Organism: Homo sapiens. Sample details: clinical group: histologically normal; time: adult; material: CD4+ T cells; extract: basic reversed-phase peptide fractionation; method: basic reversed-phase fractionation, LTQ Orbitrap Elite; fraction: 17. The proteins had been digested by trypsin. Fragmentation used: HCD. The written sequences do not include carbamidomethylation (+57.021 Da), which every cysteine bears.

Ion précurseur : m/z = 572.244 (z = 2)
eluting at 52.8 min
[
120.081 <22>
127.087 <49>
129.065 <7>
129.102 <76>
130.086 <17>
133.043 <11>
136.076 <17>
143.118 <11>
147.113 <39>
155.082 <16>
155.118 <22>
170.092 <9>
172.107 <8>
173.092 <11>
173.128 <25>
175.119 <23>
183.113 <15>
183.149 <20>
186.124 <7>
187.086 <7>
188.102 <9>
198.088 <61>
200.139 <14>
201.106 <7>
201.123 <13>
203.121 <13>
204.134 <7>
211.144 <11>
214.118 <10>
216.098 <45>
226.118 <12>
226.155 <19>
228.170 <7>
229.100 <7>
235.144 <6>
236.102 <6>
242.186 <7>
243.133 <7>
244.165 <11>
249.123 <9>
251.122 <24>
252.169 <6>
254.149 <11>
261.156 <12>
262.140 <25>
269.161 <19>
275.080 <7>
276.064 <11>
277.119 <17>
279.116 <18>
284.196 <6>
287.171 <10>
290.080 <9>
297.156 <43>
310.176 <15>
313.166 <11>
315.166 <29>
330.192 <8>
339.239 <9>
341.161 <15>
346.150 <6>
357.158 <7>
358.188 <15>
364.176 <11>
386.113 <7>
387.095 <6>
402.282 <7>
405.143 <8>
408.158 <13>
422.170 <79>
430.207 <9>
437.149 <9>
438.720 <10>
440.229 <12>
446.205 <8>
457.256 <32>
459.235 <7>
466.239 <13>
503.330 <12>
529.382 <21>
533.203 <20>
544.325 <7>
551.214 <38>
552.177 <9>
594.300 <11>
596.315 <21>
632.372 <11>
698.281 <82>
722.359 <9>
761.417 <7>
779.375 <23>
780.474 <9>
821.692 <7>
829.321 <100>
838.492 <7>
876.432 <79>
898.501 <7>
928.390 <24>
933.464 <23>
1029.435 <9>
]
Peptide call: [+43.0058]-ATVMFECDK
P(correct): 99%
Monoisotopic mass: 1142.4736 Da
Backbone bonds with an ion: 8 of 8
Observed mass: 1142.473 Da
Order not shown by the fragments: none
Identified fragments: 147.113 is y1 | 262.140 is y2 | 422.170 is y3 | 551.214 is y4 | 698.281 is y5 | 829.321 is y6 | 928.390 is y7 | 1029.435 is y8 | 216.098 is b2 | 315.166 is b3 | 446.205 is b4 | 129.102 is y1-H2O | 130.086 is y1-NH3 | 405.143 is y3-NH3 | 533.203 is y4-H2O | 198.088 is b2-H2O | 297.156 is b3-H2O | 188.102 is a2 | 287.171 is a3 | 408.158 is int. MFE | 437.149 is int. FEC | 552.177 is int. FECD | 120.081 is F immonium | 133.043 is C(cam) immonium